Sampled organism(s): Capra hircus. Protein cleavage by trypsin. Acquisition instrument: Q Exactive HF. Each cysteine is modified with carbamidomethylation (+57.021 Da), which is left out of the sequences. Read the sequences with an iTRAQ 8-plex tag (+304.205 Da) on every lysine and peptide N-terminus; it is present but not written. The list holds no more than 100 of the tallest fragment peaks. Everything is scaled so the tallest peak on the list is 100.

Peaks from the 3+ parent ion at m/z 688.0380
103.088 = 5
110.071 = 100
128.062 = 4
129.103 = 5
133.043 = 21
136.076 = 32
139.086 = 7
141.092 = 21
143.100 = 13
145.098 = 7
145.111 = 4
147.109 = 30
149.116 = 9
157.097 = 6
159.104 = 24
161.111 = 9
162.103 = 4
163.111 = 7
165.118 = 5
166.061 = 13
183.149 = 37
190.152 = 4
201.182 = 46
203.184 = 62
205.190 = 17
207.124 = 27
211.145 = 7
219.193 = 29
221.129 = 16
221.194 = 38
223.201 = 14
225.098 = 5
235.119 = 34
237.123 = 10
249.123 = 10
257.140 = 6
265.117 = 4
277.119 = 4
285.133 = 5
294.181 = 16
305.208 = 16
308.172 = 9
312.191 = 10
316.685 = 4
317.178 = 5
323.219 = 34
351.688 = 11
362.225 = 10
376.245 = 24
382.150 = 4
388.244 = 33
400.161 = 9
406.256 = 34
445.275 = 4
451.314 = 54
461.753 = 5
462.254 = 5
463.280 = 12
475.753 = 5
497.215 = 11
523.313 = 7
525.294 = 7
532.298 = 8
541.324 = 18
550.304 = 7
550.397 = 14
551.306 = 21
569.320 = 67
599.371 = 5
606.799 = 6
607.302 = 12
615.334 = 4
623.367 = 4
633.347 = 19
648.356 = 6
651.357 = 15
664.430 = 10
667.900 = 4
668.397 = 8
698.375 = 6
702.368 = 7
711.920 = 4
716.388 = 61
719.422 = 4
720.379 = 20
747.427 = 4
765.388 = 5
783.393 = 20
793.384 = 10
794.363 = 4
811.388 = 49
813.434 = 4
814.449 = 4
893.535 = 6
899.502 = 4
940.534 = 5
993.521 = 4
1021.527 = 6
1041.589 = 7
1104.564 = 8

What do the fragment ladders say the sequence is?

For the precursor at m/z 688.0380 in charge state 3+, the neutral mass is 2061.092 Da.

y ladder, starting at 19.018 for water plus a proton, read from the C-terminus:
y1 451.314: +432.296 = K(+304.21)
y2 550.397: +99.083 = V
y3 664.430: +114.033 = N
y5 940.534: +276.104 = a gap that may be E + F (this step gives no order)
y6 1041.589: +101.055 = T
The last y ion falls 1020.51 short of MH+, which corresponds to a gap that this step does not resolve

b series, N-terminal end first, starting from the mass of a proton (1.007):
b1 376.245: +375.238 = A with the terminal +304.21
b2 463.280: +87.035 = S
b3 550.304: +87.024 = S
b4 651.357: +101.053 = T
b5 811.388: +160.031 = C(+57.02)
b7 1021.527: +210.139 = a gap that may be L/I + P (this step gives no order)

Putting the steps together: ASSTC[210.139]T[276.104]NVK. This is not a full sequence.

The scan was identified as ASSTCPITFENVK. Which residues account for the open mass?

PI weighs 210.137, for the gap of 210.139.
FE weighs 276.111, for the gap of 276.104.
The peptide's calculated mass is 2061.103 Da.

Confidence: 99%
Annotation:
mz,ion
569.320,y7-NH3(2+)
451.314,y1
811.388,b5
376.245,b1
133.043,immonium C(cam)
783.393,a5
633.347,b4-H2O
294.181,int. PIT-H2O
651.357,b4
550.397,y2
463.280,b2
664.430,y3
312.191,int. PIT
793.384,b5-H2O
532.298,b3-H2O
1104.564,b8-H2O
550.304,b3
1041.589,y6
1021.527,b7
940.534,y5
462.254,y5-NH3(2+)
445.275,b2-H2O
623.367,a4